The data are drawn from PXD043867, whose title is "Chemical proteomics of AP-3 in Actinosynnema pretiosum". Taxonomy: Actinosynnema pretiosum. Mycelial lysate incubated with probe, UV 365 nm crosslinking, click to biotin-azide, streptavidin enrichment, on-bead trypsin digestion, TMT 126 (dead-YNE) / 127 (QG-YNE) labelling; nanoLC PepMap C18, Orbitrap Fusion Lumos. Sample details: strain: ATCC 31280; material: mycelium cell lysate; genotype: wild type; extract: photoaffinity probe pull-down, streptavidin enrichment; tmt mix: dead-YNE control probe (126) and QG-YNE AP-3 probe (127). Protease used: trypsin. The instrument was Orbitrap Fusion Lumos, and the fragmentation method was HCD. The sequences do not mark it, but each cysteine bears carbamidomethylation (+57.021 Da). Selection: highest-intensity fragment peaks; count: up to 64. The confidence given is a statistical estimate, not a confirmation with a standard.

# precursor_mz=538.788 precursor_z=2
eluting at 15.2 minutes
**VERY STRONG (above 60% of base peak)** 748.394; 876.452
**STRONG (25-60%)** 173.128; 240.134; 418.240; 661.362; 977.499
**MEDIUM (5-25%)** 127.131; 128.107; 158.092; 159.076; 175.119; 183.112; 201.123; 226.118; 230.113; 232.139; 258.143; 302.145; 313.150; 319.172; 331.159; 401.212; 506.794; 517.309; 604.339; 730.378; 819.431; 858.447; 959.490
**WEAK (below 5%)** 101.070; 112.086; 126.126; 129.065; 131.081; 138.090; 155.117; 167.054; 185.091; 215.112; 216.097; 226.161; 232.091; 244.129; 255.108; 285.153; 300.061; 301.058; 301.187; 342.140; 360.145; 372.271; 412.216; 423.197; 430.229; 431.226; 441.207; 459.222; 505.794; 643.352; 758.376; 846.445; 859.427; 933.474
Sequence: VTGASGSVVSGR 99%
Explained intensity: 83%; Source protein: Polyketide synthase (KCV87_03970, A0A1U9Y7R6); Species: Actinosynnema pretiosum; Order taken from the database: none
Peak identities:
* 876.452 = y10
* 748.394 = y8
* 661.362 = y7
* 240.134 = b3-H2O
* 173.128 = a2
* 977.499 = y11
* 418.240 = y4
* 159.076 = int. TG
* 819.431 = y9
* 517.309 = y5
* 319.172 = y3
* 604.339 = y6
* 858.447 = y10-H2O
* 175.119 = y1
* 201.123 = b2
* 183.112 = b2-H2O
* 302.145 = y3-NH3
* 230.113 = int. TGA
* 959.490 = y11-H2O
* 730.378 = y8-H2O
* 258.143 = b3
* 158.092 = y1-NH3
* 226.118 = int. GSV-H2O
* 401.212 = y4-NH3
* 232.139 = y2
* 331.159 = int. SGSV
* 215.112 = y2-NH3
* 232.091 = int. SGS
* 216.097 = int. GAS
* 643.352 = y7-H2O
* 112.086 = R-NH3 immonium
* 244.129 = int. GSV
* 131.081 = int. TG-CO
* 859.427 = y10-NH3
* 129.065 = int. GA
* 101.070 = int. GA-CO